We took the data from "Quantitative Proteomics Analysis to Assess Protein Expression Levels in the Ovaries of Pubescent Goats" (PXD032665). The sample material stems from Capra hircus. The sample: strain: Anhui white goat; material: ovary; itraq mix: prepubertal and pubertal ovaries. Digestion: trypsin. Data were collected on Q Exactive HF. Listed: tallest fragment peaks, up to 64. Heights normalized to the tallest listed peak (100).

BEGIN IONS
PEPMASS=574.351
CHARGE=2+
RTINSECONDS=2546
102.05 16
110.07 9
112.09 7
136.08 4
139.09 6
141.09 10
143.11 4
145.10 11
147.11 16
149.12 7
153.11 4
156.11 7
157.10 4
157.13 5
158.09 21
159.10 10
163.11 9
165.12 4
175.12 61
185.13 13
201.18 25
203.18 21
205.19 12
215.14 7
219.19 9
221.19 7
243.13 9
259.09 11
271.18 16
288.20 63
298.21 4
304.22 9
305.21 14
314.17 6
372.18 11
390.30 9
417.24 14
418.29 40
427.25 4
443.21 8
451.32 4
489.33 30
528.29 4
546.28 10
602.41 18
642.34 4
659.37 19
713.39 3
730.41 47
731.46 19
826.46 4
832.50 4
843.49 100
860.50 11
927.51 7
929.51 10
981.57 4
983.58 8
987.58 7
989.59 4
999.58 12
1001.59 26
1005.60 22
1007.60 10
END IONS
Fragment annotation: imm E (102.05); imm R-NH3 (112.09); int. AI-CO (157.13); y1-NH3 (158.09); y1 (175.12); int. AI (185.13); int. IE-CO (215.14); int. IE (243.13); int. EE (259.09); y2-NH3 (271.18); y2 (288.20); int. AIE (314.17); int. IEE (372.18); a1 (390.30); y3 (417.24); b1 (418.29); int. AIEE (443.21); b2 (489.33); y4 (546.28); b3 (602.41); y5-NH3 (642.34); y5 (659.37); y6-NH3 (713.39); y6 (730.41); b4 (731.46); a5 (832.50); b5 (860.50)
Proposed peptide: [iTRAQ8plex]-IAIEEIR, 50%; alternatively [iTRAQ8plex]-LALEELR, 50%
Measured neutral mass: 1146.687 Da